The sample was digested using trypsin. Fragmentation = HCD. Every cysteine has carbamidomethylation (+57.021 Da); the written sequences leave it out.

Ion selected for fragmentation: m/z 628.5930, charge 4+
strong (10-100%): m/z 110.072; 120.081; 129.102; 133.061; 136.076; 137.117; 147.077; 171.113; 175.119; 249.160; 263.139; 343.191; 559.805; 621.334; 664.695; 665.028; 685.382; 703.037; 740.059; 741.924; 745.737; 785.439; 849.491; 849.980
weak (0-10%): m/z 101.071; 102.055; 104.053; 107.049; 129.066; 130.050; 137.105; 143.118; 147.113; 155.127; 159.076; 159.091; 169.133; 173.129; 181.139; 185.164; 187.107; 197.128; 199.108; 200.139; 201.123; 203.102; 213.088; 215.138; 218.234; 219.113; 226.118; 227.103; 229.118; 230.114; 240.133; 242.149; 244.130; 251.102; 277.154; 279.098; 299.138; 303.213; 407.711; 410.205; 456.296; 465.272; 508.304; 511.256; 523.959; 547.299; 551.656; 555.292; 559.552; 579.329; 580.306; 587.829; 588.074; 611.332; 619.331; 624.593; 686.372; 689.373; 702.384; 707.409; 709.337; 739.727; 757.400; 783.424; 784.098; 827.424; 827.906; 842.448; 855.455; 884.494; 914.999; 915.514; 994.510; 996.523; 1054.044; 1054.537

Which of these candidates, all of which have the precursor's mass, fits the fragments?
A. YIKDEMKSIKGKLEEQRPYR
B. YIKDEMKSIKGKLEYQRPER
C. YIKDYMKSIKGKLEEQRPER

It's C: YIKDYMKSIKGKLEEQRPER.

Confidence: very strong, 99%
Identified fragments: 101.07 Imm-Q | 102.06 Imm-E | 104.05 Imm-M | 136.08 Imm-Y | 173.13 internal-SI-CO | 175.12 y1 | 199.11 internal-PE-CO | 201.12 internal-SI | 227.10 internal-PE | 244.13 internal-KD | 249.16 a2 | 251.10 internal-DY-CO | 277.15 b2 | 279.10 internal-DY | 343.19 y5++ | 407.71 y6++ | 523.96 y13+++ | 559.55 y18++++ | 621.33 y10++ | 664.70 y16+++ | 665.03 y16+++ 13C | 685.38 y5 | 703.04 y17+++ | 741.92 y12++ | 745.74 y18+++ | 783.42 y19+++ | 785.44 y13++ | 849.49 y14++ | 915.00 y15++ | 996.52 y16++ | 1054.04 y17++ | 1054.54 y17++ 13C